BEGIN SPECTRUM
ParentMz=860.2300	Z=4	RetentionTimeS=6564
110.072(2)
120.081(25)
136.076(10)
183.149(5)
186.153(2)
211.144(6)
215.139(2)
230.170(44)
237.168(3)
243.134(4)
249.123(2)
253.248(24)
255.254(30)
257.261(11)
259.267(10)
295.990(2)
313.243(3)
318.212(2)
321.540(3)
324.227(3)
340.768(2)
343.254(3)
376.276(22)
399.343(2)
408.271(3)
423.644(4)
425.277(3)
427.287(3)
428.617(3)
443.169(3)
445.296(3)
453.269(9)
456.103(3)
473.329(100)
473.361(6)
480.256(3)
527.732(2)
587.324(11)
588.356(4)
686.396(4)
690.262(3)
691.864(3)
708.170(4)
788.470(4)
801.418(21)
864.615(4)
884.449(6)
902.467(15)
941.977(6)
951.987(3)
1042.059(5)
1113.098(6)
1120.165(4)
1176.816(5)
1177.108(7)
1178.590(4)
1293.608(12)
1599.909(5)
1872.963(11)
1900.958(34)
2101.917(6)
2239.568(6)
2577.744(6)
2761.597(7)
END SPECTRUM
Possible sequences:
  [+229.1629]-IEDVDTFEDYSK[+229.1629]PLLELLASLDPK[+229.1629] | near certain, 99%
Formula: C149[13C]12H256N29[15N]3O49 | Calculated monoisotopic mass: 3436.8838 Da | Precursor mass error: +2.1 ppm | Bonds covered: 12 of 23 | Precursor neutral mass: 3436.891 Da | Residues the ladder does not order: E2-D3, F7-D9, Y10-K12, P13-E16, L17-A19, S20-L21
Assignments: 120.081: immonium F, 136.076: immonium Y, 183.149: int(PL-CO), 211.144: int(PL), 215.139: int(LE-CO), 230.170: intact tag, 237.168: y2^2, 243.134: int(LE), 249.123: int(TF), 324.227: int(PLL), 343.254: b1, 376.276: y1, 427.287: int(SK[+229.1629]-H2O), 445.296: int(SK[+229.1629]), 453.269: int(PLLE), 473.329: y2, 587.324: b3, 588.356: y3, 686.396: b4, 788.470: y5, 801.418: b5, 884.449: b6-H2O, 902.467: b6, 941.977: b12-H2O^2, 1177.108: b16^2, 1293.608: b9, 1872.963: a12, 1900.958: b12

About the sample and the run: Origin (species): Lathyrus oleraceus subsp. oleraceus. Experimental condition: material: seed protein isolate. The sample was digested using trypsin. The instrument used was Q Exactive.